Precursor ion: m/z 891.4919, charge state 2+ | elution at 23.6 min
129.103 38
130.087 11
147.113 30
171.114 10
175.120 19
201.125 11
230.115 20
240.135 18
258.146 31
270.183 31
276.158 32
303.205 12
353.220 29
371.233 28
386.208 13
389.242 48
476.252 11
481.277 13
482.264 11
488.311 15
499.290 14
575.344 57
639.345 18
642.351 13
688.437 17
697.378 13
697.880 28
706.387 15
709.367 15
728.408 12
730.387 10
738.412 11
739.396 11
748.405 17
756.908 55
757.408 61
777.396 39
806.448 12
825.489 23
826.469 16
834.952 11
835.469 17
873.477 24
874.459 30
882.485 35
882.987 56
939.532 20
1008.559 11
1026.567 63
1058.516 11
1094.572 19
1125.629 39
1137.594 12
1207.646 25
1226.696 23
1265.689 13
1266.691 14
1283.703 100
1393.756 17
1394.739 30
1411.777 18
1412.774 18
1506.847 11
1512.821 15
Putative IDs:
- LGVTQGTVSNHISVLEK	almost certain, 99%
Mods: none
Formula: C77H132N22O26
Error: +0.5 ppm
Explained intensity: 84%
Cleavages seen: 16 of 16
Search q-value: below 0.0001
Protein match: Transcriptional regulator, LysR Family Member (MMP1712, Q6LWJ7)
Assigned peaks:
y1-H2O: 129.103
y1-NH3: 130.087
y1: 147.113
b2: 171.114
VT internal: 201.125
TQ internal: 230.115
y2-H2O: 258.146
b3: 270.183
y2: 276.158
b4-H2O: 353.220
b4: 371.233
GVTQ internal: 386.208
y3: 389.242
b5-H2O: 481.277
b5-NH3: 482.264
y4: 488.311
b5: 499.290
y5: 575.344
b7-H2O: 639.345
y12 2+: 642.351
y6: 688.437
b14 2+: 697.378
y13-NH3 2+: 697.880
y13 2+: 706.387
b8-H2O: 738.412
b8-NH3: 739.396
y14-NH3 2+: 748.405
y14 2+: 756.908
y14 2+ isotope: 757.408
y15 2+: 806.448
y7: 825.489
y16 2+: 834.952
precursor-H2O 2+: 882.485
precursor-NH3 2+: 882.987
y8: 939.532
y9-H2O: 1008.559
y9: 1026.567
b11: 1094.572
y10: 1125.629
b12: 1207.646
y11: 1226.696
y12-H2O: 1265.689
y12-NH3: 1266.691
y12: 1283.703
b14: 1393.756
y13-NH3: 1394.739
y13: 1411.777
y13 isotope: 1412.774
b15: 1506.847
y14: 1512.821

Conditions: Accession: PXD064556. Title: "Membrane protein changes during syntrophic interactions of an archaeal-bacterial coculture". The study covers Nitratidesulfovibrio vulgaris str. Hildenborough and Methanococcus maripaludis S2. Sample conditions: material: whole cells; medium: CCMA medium, anaerobic, 37 °C; time: stationary phase. The peptides result from digestion with trypsin. Data were collected with HCD fragmentation on Orbitrap Exploris 480.